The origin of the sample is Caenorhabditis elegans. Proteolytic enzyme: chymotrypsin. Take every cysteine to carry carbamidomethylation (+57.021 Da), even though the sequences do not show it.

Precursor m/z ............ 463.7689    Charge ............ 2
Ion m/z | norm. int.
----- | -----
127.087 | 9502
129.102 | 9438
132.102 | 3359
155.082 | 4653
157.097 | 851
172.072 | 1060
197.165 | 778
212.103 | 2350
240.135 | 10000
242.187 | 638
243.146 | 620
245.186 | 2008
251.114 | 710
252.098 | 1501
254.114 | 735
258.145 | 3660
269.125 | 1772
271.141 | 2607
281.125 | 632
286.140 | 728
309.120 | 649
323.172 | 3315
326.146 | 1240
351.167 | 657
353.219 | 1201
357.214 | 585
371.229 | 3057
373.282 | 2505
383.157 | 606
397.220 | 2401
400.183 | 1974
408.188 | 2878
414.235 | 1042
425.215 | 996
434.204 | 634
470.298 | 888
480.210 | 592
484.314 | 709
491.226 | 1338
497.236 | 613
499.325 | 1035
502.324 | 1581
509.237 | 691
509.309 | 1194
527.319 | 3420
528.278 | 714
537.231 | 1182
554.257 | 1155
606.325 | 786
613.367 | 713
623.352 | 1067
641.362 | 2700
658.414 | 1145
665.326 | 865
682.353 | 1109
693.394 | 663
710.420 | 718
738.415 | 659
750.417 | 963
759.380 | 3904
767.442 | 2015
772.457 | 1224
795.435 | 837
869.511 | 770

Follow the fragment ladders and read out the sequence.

At charge 2+, a precursor m/z of 463.7689 gives a neutral mass of 925.523 Da.

The y ions, taken from the C-terminus, build up from water plus a proton (19.018):
y1 132.102: +113.084 = L/I
y2 245.186: +113.084 = L/I
y3 373.282: +128.096 = K
y4 502.324: +129.042 = E
y? 658.414: +156.090 = a mass that would fit R, or G + V
y? 772.457: +114.043 = N
y? 869.511: +97.054 = P
Spacing between the final y ion and MH+: 57.02 = G

b-ion series, N-terminus onward, starting at 1.007 (a proton):
b2 155.082: +154.075 = a mass that would fit G + P
b3 269.125: +114.043 = N
b4 326.146: +57.021 = G
b5 425.215: +99.069 = V
b6 554.257: +129.042 = E
b7 682.353: +128.096 = K
b8 795.435: +113.082 = L/I
Delta mass, final b ion to full peptide (MH+ minus water): 113.08 = L/I

The matched sequence, GPNGVEKIL, has a theoretical mass of 925.523 Da. Note that the steps do not separate L from I.

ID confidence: 99%
Annotated peaks:
- 127.087: a2+
- 132.102: y1+
- 155.082: b2+
- 245.186: y2+
- 251.114: b3-H2O+
- 252.098: b3-NH3+
- 269.125: b3+
- 271.141: internal NGV
- 286.140: internal GVE
- 309.120: b4-NH3+
- 326.146: b4+
- 353.219: internal EKI-H2O
- 357.214: internal VEK
- 371.229: internal EKI
- 373.282: y3+
- 397.220: a5+
- 400.183: internal NGVE
- 408.188: b5-NH3+
- 414.235: internal GVEK
- 425.215: b5+
- 470.298: internal VEKI
- 484.314: y4-H2O+
- 497.236: internal PNGVE
- 502.324: y4+
- 537.231: b6-NH3+
- 554.257: b6+
- 658.414: y6+
- 665.326: b7-NH3+
- 682.353: b7+
- 767.442: a8+
- 772.457: y7+
- 795.435: b8+
- 869.511: y8+